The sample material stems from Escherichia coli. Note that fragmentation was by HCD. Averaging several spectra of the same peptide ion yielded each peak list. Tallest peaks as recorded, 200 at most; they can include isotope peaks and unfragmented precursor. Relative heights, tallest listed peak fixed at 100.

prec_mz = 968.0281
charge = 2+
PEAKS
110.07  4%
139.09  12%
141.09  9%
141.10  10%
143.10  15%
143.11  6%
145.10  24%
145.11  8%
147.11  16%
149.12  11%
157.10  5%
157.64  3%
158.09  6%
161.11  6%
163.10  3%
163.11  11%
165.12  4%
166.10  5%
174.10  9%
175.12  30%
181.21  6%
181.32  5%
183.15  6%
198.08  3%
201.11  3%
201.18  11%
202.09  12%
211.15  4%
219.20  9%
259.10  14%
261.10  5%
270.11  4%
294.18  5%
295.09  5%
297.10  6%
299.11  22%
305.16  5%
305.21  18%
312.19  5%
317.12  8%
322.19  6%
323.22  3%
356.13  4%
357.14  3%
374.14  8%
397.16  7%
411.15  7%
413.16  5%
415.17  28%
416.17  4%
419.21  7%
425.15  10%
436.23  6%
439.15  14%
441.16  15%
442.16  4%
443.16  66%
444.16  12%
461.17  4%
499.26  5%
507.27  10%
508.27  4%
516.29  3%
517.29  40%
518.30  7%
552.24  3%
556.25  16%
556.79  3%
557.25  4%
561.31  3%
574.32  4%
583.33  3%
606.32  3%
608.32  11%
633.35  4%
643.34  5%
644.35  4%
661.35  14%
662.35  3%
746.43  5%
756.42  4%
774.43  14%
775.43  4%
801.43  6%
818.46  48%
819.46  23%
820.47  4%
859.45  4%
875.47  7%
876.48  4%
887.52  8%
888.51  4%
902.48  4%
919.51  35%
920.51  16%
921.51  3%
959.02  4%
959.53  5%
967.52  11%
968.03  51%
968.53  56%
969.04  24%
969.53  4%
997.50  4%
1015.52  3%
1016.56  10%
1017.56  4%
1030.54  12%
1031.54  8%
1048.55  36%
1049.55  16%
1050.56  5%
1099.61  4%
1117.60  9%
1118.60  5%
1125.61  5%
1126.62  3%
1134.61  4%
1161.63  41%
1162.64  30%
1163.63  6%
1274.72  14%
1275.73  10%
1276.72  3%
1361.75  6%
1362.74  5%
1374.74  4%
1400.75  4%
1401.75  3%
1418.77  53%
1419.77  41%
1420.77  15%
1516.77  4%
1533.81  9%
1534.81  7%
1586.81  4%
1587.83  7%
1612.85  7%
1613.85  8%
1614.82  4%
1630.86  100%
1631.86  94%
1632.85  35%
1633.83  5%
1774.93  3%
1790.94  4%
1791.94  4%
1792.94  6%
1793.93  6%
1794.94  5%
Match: (+304.21)-PDGSIIETPITANFR
Assignment confidence: 99%
Modified residues: an iTRAQ 8-plex tag on the N-terminus
Molecular formula: C79[13C]7H139N22[15N]O27
Monoisotopic mass: 1934.0416 Da
Bonds covered: 13 of 14
Species: Escherichia coli
Stretches of unproven order: P9-I10
Peak labels: 158.09: y1-NH3+, 175.12: y1+, 183.15: internal PI-CO, 211.15: internal PI, 294.18: internal TPI-H2O, 305.16: y2-NH3+, 305.21: tag ion, 312.19: internal TPI, 322.19: y2+, 419.21: y3-NH3+, 436.23: y3+, 507.27: y4+, 508.27: y4+ M+1, 517.29: b2+, 518.30: b2+ M+1, 574.32: b3+, 608.32: y5+, 633.35: a4+, 643.34: b4-H2O+, 644.35: internal PITANF, 661.35: b4+, 662.35: b4+ M+1, 746.43: a5+, 756.42: b5-H2O+, 774.43: b5+, 775.43: b5+ M+1, 801.43: y7-NH3+, 818.46: y7+, 819.46: y7+ M+1, 820.47: y7+ M+2, 887.52: b6+, 888.51: b6+ M+1, 902.48: y8-NH3+, 919.51: y8+, 920.51: y8+ M+1, 921.51: y8+ M+2, 959.02: prec-H2O++, 959.53: prec-H2O++ M+1, 968.03: prec++, 968.53: prec++ M+1, 969.04: prec++ M+2, 969.53: prec++ M+3, 1016.56: b7+, 1017.56: b7+ M+1, 1030.54: y9-H2O+, 1031.54: y9-H2O+ M+1, 1048.55: y9+, 1049.55: y9+ M+1, 1050.56: y9+ M+2, 1099.61: b8-H2O+, 1117.60: b8+, 1118.60: b8+ M+1, 1161.63: y10+, 1162.64: y10+ M+1, 1163.63: y10+ M+2, 1274.72: y11+, 1275.73: y11+ M+1, 1276.72: y11+ M+2, 1361.75: y12+, 1362.74: y12+ M+1, 1400.75: y13-H2O+, 1401.75: y13-H2O+ M+1, 1418.77: y13+, 1419.77: y13+ M+1, 1420.77: y13+ M+2, 1516.77: y14-NH3+, 1533.81: y14+, 1534.81: y14+ M+1, 1613.85: b13+